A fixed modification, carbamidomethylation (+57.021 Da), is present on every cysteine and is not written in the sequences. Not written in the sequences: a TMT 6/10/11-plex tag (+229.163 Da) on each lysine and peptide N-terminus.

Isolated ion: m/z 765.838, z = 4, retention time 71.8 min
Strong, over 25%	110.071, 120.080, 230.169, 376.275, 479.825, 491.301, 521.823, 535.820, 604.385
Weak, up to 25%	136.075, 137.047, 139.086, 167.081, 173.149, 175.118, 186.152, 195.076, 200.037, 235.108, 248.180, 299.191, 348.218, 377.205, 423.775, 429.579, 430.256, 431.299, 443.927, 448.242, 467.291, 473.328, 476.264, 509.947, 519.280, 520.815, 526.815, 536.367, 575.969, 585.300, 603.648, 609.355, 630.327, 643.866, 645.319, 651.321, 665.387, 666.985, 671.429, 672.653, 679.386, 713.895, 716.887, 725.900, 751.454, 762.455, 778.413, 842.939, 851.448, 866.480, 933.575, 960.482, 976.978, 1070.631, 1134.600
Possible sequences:
1. KATSSHFS[Phospho]AS[Phospho]EES[Phospho]M[Oxidation]DFLDK (0.99)
PTMs: phosphorylation on S8, phosphorylation on S10, phosphorylation on S13 and oxidation on M14; Theoretical neutral mass: 3059.3246 Da; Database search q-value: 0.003; Protein match: MYND-type zinc finger-containing chromatin reader ZMYND8 (ZMYND8, Q9ULU4); Organism: Homo sapiens; Order not fixed by the main ion series: K1-S4, S8-M14
Annotated peaks:
110.071 imm H
120.080 imm F
230.169 cleaved tag
376.275 y1
423.775 b4++
467.291 b5++
491.301 y2
526.815 b6-H2O++
535.820 b6++
604.385 y3
609.355 b7++
643.866 b8-H3PO4++
679.386 b9-H3PO4++
751.454 y4
866.480 y5
933.575 b5
1070.631 b6

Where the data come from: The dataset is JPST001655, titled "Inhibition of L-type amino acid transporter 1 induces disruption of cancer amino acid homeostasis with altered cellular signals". The biological material was derived from Homo sapiens. Experimental condition: material: biliary tract cancer cells; strain: KKU-100; time: 15 min; extract: Fe(III)-IMAC phosphopeptide enrichment. For digestion, trypsin was used. Instrument | Q Exactive.